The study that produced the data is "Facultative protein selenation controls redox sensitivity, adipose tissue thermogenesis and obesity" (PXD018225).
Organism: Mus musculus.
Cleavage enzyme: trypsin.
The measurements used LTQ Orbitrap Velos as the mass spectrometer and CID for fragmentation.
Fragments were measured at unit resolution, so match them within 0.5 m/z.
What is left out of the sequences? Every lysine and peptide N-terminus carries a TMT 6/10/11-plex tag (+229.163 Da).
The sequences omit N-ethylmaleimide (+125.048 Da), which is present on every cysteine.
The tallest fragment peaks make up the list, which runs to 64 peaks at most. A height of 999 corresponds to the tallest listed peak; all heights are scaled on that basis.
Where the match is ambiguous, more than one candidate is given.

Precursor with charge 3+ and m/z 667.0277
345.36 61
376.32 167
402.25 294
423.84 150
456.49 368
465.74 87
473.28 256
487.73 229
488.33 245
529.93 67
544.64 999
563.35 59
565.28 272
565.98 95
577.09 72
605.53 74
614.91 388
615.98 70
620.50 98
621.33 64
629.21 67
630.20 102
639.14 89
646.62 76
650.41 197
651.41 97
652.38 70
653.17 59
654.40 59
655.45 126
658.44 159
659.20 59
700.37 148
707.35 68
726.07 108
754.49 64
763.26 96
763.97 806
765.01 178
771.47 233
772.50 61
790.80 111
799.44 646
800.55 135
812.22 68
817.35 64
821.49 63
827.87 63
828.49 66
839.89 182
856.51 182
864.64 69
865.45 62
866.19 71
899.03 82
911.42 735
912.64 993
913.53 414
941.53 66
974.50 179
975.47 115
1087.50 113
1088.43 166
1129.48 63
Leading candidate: QCSSGLQAVANIAGGIR (very strong, 99%)
Modified residues: only the fixed ones; Elemental formula: C81[13C]4H144N25[15N]O27S; Monoisotopic mass: 1998.0519 Da; Precursor mass error: +4.7 ppm; Bond coverage: 11 of 16; Stretches of unproven order: C2-S4, L6-Q7, N11-I12, I16-R17
Ion assignments: y3 at 345.36, y4 at 402.25, y5 at 473.28, b8++ at 565.28, b9++ at 614.91, y13++ at 620.50, b10++ at 650.41, y7 at 700.37, b12++ at 763.97, y8 at 771.47, y8 isotope at 772.50, b13++ at 799.44, b5 at 817.35, y16++ at 821.49, b14++ at 827.87, b15++ at 856.51, b16++ or b6-H2O at 912.64, y10 at 941.53, b8 at 1129.48